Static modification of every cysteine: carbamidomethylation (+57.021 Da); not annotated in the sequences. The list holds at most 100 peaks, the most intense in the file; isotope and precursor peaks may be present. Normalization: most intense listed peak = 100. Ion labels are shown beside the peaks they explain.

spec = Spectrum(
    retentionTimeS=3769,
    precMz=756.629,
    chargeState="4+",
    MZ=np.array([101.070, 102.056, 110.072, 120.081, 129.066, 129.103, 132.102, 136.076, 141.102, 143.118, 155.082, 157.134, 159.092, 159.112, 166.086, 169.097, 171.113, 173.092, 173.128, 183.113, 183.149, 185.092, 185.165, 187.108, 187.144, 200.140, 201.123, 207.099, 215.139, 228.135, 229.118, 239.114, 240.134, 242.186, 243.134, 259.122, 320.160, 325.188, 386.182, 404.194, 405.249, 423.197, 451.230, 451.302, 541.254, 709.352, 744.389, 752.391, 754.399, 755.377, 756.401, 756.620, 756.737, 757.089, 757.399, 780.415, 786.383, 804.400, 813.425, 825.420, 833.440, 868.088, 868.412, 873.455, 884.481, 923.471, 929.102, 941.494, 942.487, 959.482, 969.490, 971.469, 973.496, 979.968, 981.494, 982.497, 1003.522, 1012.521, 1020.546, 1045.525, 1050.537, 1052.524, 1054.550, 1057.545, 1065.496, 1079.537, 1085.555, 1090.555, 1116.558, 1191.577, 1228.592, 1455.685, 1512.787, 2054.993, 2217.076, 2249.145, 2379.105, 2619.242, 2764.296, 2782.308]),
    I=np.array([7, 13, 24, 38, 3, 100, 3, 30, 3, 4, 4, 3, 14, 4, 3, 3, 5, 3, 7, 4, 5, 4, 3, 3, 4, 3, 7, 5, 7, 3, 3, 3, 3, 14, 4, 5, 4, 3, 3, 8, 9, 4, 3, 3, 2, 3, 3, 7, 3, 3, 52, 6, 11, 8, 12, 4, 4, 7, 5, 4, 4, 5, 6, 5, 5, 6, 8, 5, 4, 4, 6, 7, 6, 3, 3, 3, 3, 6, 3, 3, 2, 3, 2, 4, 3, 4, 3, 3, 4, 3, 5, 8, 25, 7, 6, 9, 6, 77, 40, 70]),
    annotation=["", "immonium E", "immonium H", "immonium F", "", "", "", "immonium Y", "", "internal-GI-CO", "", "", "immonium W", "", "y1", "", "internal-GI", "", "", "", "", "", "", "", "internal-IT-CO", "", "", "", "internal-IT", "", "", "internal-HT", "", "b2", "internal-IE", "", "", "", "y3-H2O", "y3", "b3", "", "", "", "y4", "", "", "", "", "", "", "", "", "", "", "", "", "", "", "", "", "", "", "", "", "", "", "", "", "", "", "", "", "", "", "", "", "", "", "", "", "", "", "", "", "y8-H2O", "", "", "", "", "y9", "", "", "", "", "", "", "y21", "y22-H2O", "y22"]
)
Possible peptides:
* LKYPIEHGIITNWDDMEKIWHHTF (fairly high)
Modifications: none
Chemical formula: C142H203N35O37S
Monoisotopic mass: 3022.4800 Da
Intensity explained: 42%
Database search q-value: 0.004
Residues whose order the peaks leave open: L1-K2, P4-D15, M16-W20, H22-T23

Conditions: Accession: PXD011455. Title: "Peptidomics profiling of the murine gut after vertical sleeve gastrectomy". The sample was obtained from Mus musculus. The study asks whether raised plasma GLP-1 and PYY after bariatric surgery come from changes in gut hormone production. Peptides were profiled in stomach, intestinal regions and pancreas of mice after vertical sleeve gastrectomy or sham surgery. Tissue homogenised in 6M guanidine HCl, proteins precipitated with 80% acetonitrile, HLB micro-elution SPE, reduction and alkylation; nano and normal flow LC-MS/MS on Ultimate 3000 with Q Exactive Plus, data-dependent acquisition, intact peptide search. No protease was added before measurement.